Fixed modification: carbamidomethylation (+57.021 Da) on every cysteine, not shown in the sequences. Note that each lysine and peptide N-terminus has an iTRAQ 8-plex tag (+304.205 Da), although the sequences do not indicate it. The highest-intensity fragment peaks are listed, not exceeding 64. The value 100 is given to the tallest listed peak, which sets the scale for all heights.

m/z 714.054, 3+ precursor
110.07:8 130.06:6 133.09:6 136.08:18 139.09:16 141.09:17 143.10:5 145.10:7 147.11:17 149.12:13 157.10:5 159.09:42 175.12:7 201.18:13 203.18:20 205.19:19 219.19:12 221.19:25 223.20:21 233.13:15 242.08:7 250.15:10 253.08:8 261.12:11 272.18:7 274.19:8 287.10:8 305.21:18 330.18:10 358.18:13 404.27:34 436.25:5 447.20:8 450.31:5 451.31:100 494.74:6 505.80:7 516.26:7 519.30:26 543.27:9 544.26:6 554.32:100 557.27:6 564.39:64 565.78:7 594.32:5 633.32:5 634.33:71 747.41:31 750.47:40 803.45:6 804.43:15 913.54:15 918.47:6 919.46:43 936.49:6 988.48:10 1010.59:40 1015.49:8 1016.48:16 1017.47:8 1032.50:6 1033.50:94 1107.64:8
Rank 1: VDDIGDNPPYWIK [0.99]
Modified residues: only the fixed ones
Formula: C85[13C]14H150N22[15N]2O28
Intensity explained: 69%
Bond coverage: 12 of 12
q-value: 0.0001
Protein's organism: Penaeus vannamei
Cleavage: one end was not made by the enzyme
Residues the ladder does not order: none
Fragment annotation:
110.07 8 n/a
130.06 6 n/a
133.09 6 n/a
136.08 18 Y immonium
139.09 16 n/a
141.09 17 n/a
143.10 5 n/a
145.10 7 n/a
147.11 17 n/a
149.12 13 n/a
157.10 5 n/a
159.09 42 W immonium
175.12 7 n/a
201.18 13 n/a
203.18 20 n/a
205.19 19 n/a
219.19 12 n/a
221.19 25 n/a
223.20 21 n/a
233.13 15 internal-PY-CO
242.08 7 n/a
250.15 10 n/a
253.08 8 n/a
261.12 11 internal-PY
272.18 7 n/a
274.19 8 y2-NH3++
287.10 8 internal-GDN
305.21 18 n/a
330.18 10 n/a
358.18 13 internal-PPY
404.27 34 b1
436.25 5 n/a
447.20 8 internal-PYW
450.31 5 n/a
451.31 100 y1
494.74 6 n/a
505.80 7 y5++
516.26 7 n/a
519.30 26 b2
543.27 9 n/a
544.26 6 n/a
554.32 100 y6++
557.27 6 n/a
564.39 64 y2
565.78 7 n/a
594.32 5 n/a
633.32 5 n/a
634.33 71 b3
747.41 31 b4
750.47 40 y3
803.45 6 n/a
804.43 15 b5
913.54 15 y4
918.47 6 n/a
919.46 43 b6
936.49 6 n/a
988.48 10 n/a
1010.59 40 y5
1015.49 8 b7-H2O
1016.48 16 b7-NH3
1017.47 8 n/a
1032.50 6 n/a
1033.50 94 b7
1107.64 8 y6

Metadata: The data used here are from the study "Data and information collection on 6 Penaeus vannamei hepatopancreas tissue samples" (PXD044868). The material is from Penaeus vannamei. Conditions of this sample: material: hepatopancreas; treatment: white spot syndrome virus infection; time: 12 h post infection. Proteins were subjected to digestion with trypsin. Instrument = Q Exactive HF.